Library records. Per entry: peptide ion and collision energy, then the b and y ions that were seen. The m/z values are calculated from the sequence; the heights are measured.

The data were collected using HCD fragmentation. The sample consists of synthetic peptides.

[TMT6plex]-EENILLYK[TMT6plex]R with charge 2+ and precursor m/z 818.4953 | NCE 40
175.119 79 [y1]
359.213 67 [b1]
488.255 52 [b2]
532.377 12 [y2]
574.871 10 [y7^2]
602.298 100 [b3]
639.393 8 [y8^2]
695.440 22 [y3]
715.382 78 [b4]
731.440 14 [b8^2]
808.524 26 [y4]
828.466 86 [b5]
921.608 29 [y5]
941.551 54 [b6]
1034.692 19 [y6]
1104.614 23 [b7]
1148.735 33 [y7]
1277.778 30 [y8]
1461.872 31 [b8]

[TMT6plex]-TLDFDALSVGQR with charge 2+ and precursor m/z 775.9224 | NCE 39
175.119 43 [y1]
303.178 5 [y2]
331.218 46 [b1]
360.199 13 [y3]
444.302 16 [b2]
459.267 10 [y4]
546.299 12 [y5]
559.329 69 [b3]
659.383 8 [y6]
706.397 9 [b4]
730.421 100 [y7]
821.424 67 [b5]
845.448 9 [y8]
892.461 37 [b6]
992.516 40 [y9]
1005.545 14 [b7]
1092.578 8 [b8]
1107.543 11 [y10]
1191.646 2 [b9]
1220.627 8 [y11]
1248.667 1 [b10]

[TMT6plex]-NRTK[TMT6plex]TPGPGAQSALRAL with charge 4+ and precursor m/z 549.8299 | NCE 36
132.102 29 [y1]
203.139 11 [y2]
250.661 12 [b2^2]
353.894 11 [b5^3]
359.240 11 [y3]
405.252 27 [b7^3]
415.248 16 [y8^2]
437.603 14 [b8^3]
456.610 39 [b9^3]
472.324 58 [y4]
480.289 42 [b10^3]
492.285 27 [y10^2]
500.314 6 [b2]
522.975 76 [b11^3]
530.337 19 [b5^2]
543.361 41 [y5]
551.986 59 [b12^3]
566.335 31 [y15^3]
575.665 36 [b13^3]
607.375 41 [b7^2]
613.360 26 [b14^3]
630.393 100 [y6]
665.393 20 [b15^3]
684.412 33 [b9^2]
719.930 19 [b10^2]
758.452 33 [y7]
829.489 19 [y8]
886.510 31 [y9]
1040.585 12 [y11]

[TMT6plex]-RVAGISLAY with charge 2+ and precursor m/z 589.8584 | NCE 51
182.081 100 [y1]
253.118 12 [y2]
307.203 83 [b4^2]
363.745 15 [b5^2]
386.271 54 [b1]
407.261 10 [b6^2]
485.340 5 [b2]
556.377 19 [b3]
613.398 72 [b4]
726.482 22 [b5]
813.514 22 [b6]

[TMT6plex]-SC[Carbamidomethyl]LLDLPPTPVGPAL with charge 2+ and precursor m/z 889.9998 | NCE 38
203.139 3 [y2]
300.192 17 [y3]
317.202 3 [b1]
357.213 16 [y4]
456.282 1 [y5]
477.233 7 [b2]
553.334 15 [y6]
590.317 11 [b3]
703.401 10 [b4]
818.428 100 [b5]
848.488 14 [y9]
931.512 45 [b6]
1028.565 5 [b7]
1226.665 3 [b9]

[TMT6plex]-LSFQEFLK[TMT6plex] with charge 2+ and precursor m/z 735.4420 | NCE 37
343.254 100 [b1]
376.276 64 [y1]
430.286 40 [b2]
489.360 31 [y2]
577.355 22 [b3]
636.428 38 [y3]
705.413 30 [b4]
765.471 28 [y4]
834.456 52 [b5]
893.529 21 [y5]
981.524 35 [b6]
1040.598 18 [y6]
1094.608 21 [b7]
1127.630 42 [y7]

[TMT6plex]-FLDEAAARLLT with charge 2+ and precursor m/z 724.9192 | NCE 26
233.150 4 [y2]
377.239 21 [b1]
490.323 11 [b2]
502.335 4 [y4]
552.306 32 [b8^2]
605.350 85 [b3]
608.848 19 [b9^2]
644.409 5 [y6]
665.390 100 [b10^2]
715.446 28 [y7]
734.392 26 [b4]
805.429 12 [b5]
844.489 88 [y8]
947.504 6 [b7]
959.516 22 [y9]
1072.600 25 [y10]

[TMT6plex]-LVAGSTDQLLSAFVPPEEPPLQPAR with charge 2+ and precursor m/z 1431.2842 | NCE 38
175.119 6 [y1]
343.209 11 [y3]
343.254 35 [b1]
442.323 36 [b2]
471.267 3 [y4]
513.360 23 [b3]
570.381 13 [b4]
584.352 1 [y5]
657.413 10 [b5]
681.404 4 [y6]
758.461 6 [b6]
778.457 100 [y7]
873.488 42 [b7]
907.500 11 [y8]
1001.547 28 [b8]
1036.542 2 [y9]
1114.631 24 [b9]
1133.595 8 [y10]
1227.715 18 [b10]
1230.648 76 [y11]
1314.747 9 [b11]
1329.716 8 [y12]
1385.784 7 [b12]
1476.785 5 [y13]
1532.852 9 [b13]
1547.822 3 [y14]
1631.921 6 [b14]
1634.854 5 [y15]
1747.938 2 [y16]

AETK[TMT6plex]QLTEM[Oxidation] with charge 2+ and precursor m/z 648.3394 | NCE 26
166.053 63 [y1]
295.096 25 [y2]
396.144 53 [y3]
501.295 13 [b7^2]
509.228 19 [y4]
548.299 16 [y7^2]
565.816 23 [b8^2]
659.393 34 [b4]
787.451 44 [b5]
900.535 100 [b6]
1001.583 87 [b7]
1130.625 33 [b8]

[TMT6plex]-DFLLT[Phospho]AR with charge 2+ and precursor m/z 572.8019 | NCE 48
175.119 100 [y1]
246.156 30 [y2]
345.197 86 [b1]
492.266 89 [b2]
605.350 59 [b3]
718.434 11 [b4]